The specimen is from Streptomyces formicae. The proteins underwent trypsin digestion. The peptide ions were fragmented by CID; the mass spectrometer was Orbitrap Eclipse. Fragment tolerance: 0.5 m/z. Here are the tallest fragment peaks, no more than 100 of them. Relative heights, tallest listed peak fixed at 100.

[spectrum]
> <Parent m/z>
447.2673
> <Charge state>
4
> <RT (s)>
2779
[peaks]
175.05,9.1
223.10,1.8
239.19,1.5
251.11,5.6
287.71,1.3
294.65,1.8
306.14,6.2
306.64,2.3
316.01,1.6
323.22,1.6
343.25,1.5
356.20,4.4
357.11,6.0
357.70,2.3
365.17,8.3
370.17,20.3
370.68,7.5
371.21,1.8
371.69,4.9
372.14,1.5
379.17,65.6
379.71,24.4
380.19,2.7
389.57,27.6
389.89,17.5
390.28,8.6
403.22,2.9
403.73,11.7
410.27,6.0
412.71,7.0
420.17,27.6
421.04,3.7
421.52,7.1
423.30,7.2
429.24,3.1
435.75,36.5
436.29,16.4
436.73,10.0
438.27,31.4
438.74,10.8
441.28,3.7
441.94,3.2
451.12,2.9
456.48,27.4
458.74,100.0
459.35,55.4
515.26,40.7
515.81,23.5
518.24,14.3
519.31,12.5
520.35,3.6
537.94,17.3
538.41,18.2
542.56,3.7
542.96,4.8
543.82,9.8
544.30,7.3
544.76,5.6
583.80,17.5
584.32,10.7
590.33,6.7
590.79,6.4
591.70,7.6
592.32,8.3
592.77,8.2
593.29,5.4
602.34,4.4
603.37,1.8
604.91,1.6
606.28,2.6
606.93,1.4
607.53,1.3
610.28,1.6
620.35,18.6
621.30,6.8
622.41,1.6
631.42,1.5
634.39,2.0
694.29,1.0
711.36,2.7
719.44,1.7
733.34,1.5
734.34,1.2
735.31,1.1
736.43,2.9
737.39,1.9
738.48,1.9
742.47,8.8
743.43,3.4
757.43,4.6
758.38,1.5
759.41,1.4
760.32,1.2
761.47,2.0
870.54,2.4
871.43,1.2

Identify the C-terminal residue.
Arginine, R.

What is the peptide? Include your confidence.
[TMTpro]-DVTHLPPK[TMTpro]DR
Est. probability: 99%
Other possibilities: none close

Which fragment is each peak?
| m/z | ion |
|---|---|
| 175.05 | y1 |
| 379.17 | b4 2+ |
| 389.89 | y7 3+ |
| 420.17 | b1 |
| 421.04 | b1 M+1 |
| 435.75 | b5 2+ |
| 456.48 | y9 3+ |
| 458.74 | y5 2+ |
| 515.26 | y6 2+ |
| 583.80 | y7 2+ |
| 592.32 | a3 |
| 602.34 | b3-H2O |
| 603.37 | b3-H2O M+1 |
| 620.35 | b3 |
| 621.30 | b3 M+1 |
| 757.43 | b4 |
| 758.38 | b4 M+1 |
| 870.54 | b5 |
| 871.43 | b5 M+1 |

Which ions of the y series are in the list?
y1, y5, y6, y7 and y9.

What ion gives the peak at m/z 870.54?
m/z 870.54 is identified as b5, representing the first 5 residues (DVTHL), charge 1+.